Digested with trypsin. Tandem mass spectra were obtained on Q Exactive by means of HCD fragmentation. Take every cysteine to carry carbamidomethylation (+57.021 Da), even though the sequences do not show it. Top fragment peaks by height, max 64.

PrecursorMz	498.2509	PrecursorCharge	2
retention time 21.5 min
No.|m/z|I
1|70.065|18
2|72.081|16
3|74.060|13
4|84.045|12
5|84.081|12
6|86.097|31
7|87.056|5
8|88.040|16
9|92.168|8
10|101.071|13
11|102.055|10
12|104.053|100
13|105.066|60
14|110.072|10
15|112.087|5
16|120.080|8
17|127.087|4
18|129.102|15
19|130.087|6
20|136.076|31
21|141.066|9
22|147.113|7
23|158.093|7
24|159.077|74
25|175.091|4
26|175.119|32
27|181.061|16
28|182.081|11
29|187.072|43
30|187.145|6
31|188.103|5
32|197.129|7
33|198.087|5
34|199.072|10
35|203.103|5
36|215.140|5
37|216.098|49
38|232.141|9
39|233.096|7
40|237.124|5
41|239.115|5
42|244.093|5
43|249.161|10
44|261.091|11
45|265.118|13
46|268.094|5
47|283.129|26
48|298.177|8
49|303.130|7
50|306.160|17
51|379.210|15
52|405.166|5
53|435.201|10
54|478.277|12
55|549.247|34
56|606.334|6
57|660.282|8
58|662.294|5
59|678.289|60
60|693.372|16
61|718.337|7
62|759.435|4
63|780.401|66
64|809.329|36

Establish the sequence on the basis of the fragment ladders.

The precursor sits at m/z 498.2509 with charge 2+, so the neutral mass is 994.487 Da.

Here is the y series, read from the C-terminus and starting from water plus a proton (19.018):
y1 175.119: +156.101 = R
y2 232.141: +57.022 = G
y3 379.210: +147.069 = F
y4 478.277: +99.067 = V
y5 606.334: +128.057 = Q
y6 693.372: +87.038 = S
y7 780.401: +87.029 = S
MH+ - last y ion: 215.09 = tentatively N + T, or Q + S, order unknown

Series: b; read from: N-terminus; start: a proton (1.007):
b2 216.098: +215.091 = tentatively N + T, or Q + S, order unknown
b3 303.130: +87.032 = S

Combined: [215.091]SSQVFGR. These steps give only the mass of each gap.

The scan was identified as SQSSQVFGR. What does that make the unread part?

Gap 215.091 -> SQ (215.091)
Calculated mass 994.483 Da; observed 994.487 Da.

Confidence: very strong, 99%
Annotation: 780.401 y_7 | 216.098 b_2 | 175.119 y_1 | 693.372 y_6 | 72.081 imm V | 379.210 y_3 | 101.071 imm Q | 84.045 imm Q-NH3 | 478.277 y_4 | 199.072 b_2-NH3 | 232.141 y_2 | 120.080 imm F | 158.093 y_1-NH3 | 303.130 b_3 | 606.334 y_5 | 188.103 a_2 | 198.087 b_2-H2O | 112.087 imm R-NH3